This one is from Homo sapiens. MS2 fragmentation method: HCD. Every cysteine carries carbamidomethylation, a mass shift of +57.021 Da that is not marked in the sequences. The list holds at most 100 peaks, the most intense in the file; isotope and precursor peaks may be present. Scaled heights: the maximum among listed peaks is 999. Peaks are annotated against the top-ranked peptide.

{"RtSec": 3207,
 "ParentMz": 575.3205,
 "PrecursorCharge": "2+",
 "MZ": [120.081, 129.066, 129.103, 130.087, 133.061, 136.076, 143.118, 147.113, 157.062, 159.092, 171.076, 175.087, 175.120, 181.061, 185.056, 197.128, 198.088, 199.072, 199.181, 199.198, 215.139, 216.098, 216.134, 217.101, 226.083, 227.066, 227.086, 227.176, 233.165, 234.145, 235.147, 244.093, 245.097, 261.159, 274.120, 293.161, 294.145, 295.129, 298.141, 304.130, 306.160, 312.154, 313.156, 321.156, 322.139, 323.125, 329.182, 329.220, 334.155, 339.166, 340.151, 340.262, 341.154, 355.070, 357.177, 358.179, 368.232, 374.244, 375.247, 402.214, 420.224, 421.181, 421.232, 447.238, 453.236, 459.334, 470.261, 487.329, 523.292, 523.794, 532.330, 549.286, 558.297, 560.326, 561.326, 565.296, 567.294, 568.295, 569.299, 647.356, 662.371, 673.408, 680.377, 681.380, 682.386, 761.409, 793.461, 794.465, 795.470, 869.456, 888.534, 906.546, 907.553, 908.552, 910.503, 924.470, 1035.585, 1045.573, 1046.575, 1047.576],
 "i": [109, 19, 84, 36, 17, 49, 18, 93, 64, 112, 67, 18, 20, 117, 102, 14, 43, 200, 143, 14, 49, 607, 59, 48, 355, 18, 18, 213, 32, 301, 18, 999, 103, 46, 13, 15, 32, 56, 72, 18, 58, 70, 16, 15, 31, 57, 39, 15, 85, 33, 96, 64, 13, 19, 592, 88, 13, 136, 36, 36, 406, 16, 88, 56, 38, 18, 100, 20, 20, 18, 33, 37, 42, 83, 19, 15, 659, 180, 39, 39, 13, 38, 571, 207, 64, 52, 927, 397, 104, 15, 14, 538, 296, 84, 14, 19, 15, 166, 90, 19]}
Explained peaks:
147.11 y1
234.15 y2
420.22 y3
567.29 y4
680.38 y5
793.46 y6
906.55 y7
1035.59 y8
244.09 b2
357.18 b3
470.26 b4
129.10 y1-H2O
130.09 y1-NH3
216.13 y2-H2O
402.21 y3-H2O
549.29 y4-H2O
662.37 y5-H2O
888.53 y7-H2O
226.08 b2-H2O
227.07 b2-NH3
339.17 b3-H2O
340.15 b3-NH3
453.24 b4-NH3
216.10 a2
329.18 a3
199.18 IL-CO internal
227.18 IL internal
233.17 IF-CO internal
261.16 IF internal
274.12 WS internal
306.16 FW-CO internal
334.16 FW internal
340.26 ILI internal
374.24 LIF internal
447.24 IFW internal
487.33 ILIF internal
560.33 LIFW internal
120.08 immonium F
159.09 immonium W
217.10 a2 isotope
227.09 b2-H2O isotope
235.15 y2 isotope
245.10 b2 isotope
341.15 b3-NH3 isotope
358.18 b3 isotope
375.25 LIF internal isotope
421.23 y3 isotope
561.33 LIFW internal isotope
568.30 y4 isotope
569.30 y4 2nd isotope
681.38 y5 isotope
682.39 y5 2nd isotope
794.47 y6 isotope
795.47 y6 2nd isotope
907.55 y7 isotope
908.55 y7 2nd isotope
Leading candidate: NEILIFWSK
P(correct): 99%
Molecular formula: C56H84N12O14
Precursor error: +3.0 ppm
Intensity explained: 84%
Bonds covered: 8 of 8
Taxon: Homo sapiens
Order taken from the database: none